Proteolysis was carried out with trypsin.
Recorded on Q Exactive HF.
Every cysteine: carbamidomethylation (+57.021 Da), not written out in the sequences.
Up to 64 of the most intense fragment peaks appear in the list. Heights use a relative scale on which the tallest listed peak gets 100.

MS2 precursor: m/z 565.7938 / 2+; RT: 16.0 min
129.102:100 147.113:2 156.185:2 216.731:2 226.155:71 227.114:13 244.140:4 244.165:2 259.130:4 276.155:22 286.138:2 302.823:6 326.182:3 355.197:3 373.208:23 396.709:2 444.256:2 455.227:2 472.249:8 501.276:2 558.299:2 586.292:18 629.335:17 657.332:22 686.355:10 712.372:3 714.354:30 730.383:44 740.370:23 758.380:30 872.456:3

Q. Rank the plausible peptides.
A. SRVENATPKE
Probability correct: 0.99

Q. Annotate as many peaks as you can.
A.
- b(2)-17, 227.114
- b(2), 244.140
- y(2)-17, 259.130
- y(2), 276.155
- b(3)-17, 326.182
- y(3)-18, 355.197
- y(3), 373.208
- a(4), 444.256
- b(4)-17, 455.227
- b(4), 472.249
- a(5), 558.299
- b(5), 586.292
- a(6), 629.335
- b(6), 657.332
- a(7), 730.383
- b(7)-18, 740.370
- b(7), 758.380